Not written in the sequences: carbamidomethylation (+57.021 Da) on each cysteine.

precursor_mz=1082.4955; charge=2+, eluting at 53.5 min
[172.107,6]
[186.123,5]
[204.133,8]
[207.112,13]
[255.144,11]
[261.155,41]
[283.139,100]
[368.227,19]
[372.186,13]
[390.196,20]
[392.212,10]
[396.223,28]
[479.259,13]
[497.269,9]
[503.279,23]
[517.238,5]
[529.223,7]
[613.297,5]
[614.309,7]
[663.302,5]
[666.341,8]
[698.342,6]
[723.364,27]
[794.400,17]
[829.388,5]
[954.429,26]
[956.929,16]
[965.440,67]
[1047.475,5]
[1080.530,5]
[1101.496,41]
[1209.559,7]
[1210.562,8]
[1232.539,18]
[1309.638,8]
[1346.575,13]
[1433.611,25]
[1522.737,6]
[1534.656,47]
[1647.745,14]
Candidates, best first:
1. AYPGQITSNMFCAGYLEGGK | 0.99
Molecular formula: C95H142N24O30S2 | Monoisotopic mass: 2162.9765 Da | Matched intensity: 82% | Species: Bos taurus | Order not shown by the fragments: A1-Y2, P3-Q5, G19-K20
Peak annotations: 204.133 (y2 +GK), 261.155 (y3 +G), 390.196 (y4 +E), 503.279 (y5 +L), 666.341 (y6 +Y), 723.364 (y7 +G), 794.400 (y8 +A), 954.429 (y9 +C), 1101.496 (y10 +F), 1232.539 (y11 +M), 1346.575 (y12 +N), 1433.611 (y13 +S), 1534.656 (y14 +T), 1647.745 (y15 +I), 965.440 (y18++ +PGQ), 517.238 (b5), 186.123 (y2-H2O), 372.186 (y4-H2O), 956.929 (y18-NH3++), 613.297 (b6-NH3), 207.112 (a2), 283.139 (int PGQ), 396.223 (int PGQI), 497.269 (int PGQIT)

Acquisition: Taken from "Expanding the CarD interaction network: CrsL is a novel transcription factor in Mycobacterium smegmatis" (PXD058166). The sample was sourced from Mycolicibacterium smegmatis. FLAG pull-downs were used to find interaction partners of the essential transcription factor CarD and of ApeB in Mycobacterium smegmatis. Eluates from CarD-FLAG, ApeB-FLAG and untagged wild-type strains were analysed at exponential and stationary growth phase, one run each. Sample conditions: material: cells; genotype: ApeB-FLAG; treatment: anhydrotetracycline induction; dose: 10 ng/mL anhydrotetracycline; time: stationary phase (24 h); medium: Middlebrook 7H9 with 0.2% glycerol and 0.05% Tween 80; extract: anti-FLAG immunoprecipitation eluate. Enzymatic digestion was performed using trypsin. The mass spectrometer used was Orbitrap Fusion Lumos, with HCD as the fragmentation method.